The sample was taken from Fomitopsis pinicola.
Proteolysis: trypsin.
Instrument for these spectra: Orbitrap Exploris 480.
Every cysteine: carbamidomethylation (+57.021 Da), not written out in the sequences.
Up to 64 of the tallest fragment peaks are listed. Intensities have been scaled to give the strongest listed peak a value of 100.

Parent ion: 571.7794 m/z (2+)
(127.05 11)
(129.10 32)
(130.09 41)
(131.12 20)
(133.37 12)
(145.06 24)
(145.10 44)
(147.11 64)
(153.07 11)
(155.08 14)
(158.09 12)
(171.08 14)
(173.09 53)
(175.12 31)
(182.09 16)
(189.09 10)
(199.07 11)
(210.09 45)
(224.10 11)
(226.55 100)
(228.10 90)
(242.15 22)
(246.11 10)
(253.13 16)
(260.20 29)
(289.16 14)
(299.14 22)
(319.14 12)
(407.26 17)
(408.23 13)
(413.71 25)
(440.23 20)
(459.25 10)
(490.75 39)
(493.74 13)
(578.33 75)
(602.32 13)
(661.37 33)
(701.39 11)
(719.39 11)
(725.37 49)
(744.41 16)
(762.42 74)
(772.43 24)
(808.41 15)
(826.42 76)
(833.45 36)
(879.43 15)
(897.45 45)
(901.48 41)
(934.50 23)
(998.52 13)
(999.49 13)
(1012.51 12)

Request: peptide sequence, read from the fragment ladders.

The neutral mass of the precursor (m/z 571.7794, 2+) is 1141.544 Da.

y ions in order from the C-terminus, measured from water plus a proton (19.018):
y1 147.11: +128.09 = K
y2 260.20: +113.09 = L/I
y3 407.26: +147.06 = F
y5 578.33: +171.07 = perhaps G + N (order unknown)
y6 725.37: +147.04 = M(+15.99)
y7 826.42: +101.05 = T
y8 897.45: +71.03 = A
Mass difference, last y ion to MH+: 245.10 = perhaps M + N (order unknown)

Start at 1.007 (a proton) and follow the b series from the N-terminus:
b2 145.06: +144.05 = perhaps G + S (order unknown)
b3 246.11: +101.05 = T

So far the sequence reads (144.05 Da)TATM(ox)(171.07 Da)FLK, with masses in place of the unread parts. Each L may be isoleucine.

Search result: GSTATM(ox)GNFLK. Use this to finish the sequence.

144.05: GS, 144.053 by calculation
171.07: GN, 171.064 by calculation
The peptide's calculated mass is 1141.544 Da.

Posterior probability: 0.99
Matched peaks:
b3-H2O 228.10
y7 826.42
y5 578.33
y7-CH4SO 762.42
y1 147.11
int(TA) 173.09
y6 725.37
y8 897.45
int(TA-CO) 145.10
y1-NH3 130.09
y9-H2O++ 490.75
y8-CH4SO 833.45
y6-CH4SO 661.37
y1-H2O 129.10
y2 260.20
y7++ 413.71
b2 145.06
y9-CH4SO 934.50
b4-H2O 299.14
y8-H2O++ 440.23
y3 407.26
y7-H2O 808.41
y8-H2O 879.43
int(TA-H2O) 155.08
int(ST-H2O) 171.08
int(GNF) 319.14
b2-H2O 127.05
b3 246.11
int(ST) 189.09